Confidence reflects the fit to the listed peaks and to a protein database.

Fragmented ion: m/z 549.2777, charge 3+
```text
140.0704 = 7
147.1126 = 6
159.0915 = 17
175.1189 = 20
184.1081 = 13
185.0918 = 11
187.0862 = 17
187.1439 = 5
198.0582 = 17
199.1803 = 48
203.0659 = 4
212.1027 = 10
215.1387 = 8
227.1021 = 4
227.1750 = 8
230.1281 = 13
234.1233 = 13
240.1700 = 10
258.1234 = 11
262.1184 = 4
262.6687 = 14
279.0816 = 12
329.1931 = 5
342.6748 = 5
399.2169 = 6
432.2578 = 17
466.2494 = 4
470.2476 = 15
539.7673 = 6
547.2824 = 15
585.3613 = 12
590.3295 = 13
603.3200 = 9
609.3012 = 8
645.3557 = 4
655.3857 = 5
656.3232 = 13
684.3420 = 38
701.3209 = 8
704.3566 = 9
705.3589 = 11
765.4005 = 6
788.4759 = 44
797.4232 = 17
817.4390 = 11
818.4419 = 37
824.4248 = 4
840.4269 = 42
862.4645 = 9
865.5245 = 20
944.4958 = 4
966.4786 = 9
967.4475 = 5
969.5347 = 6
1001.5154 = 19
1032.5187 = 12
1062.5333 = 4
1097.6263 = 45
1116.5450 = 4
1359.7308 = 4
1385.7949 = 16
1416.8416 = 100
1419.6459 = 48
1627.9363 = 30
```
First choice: LISDTDGFIHDSGLR [99%]
Bonds covered: 10 of 14; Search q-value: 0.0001; Source protein: Microtubule cross-linking factor 1 (Mtcl1, Q3UHU5); Protein's organism: Mus musculus; Measured neutral mass: 1644.811 Da; Order not shown by the fragments: S3-D4, S12-L14
Peak identities: y1 = 175.1189, y4 = 432.2578, y5 = 547.2824, y6 = 684.3420, y6++ = 342.6748, y7 = 797.4232, y7++ = 399.2169, y8 = 944.4958, y9 = 1001.5154, y10 = 1116.5450, y11++ = 609.3012, y13 = 1419.6459, b2 = 227.1750, y13-H2O++ = 701.3209, a2 = 199.1803

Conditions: Species of origin: Mus musculus. Sample details: material: RNA pull-down eluate from differentiated neuronal cell lysate; extract: desthiobiotinylated RNA affinity purification. Protein digestion was performed with trypsin. Mass spectrometer: Q Exactive HF. Note that fragments of known charge are reported as if singly charged.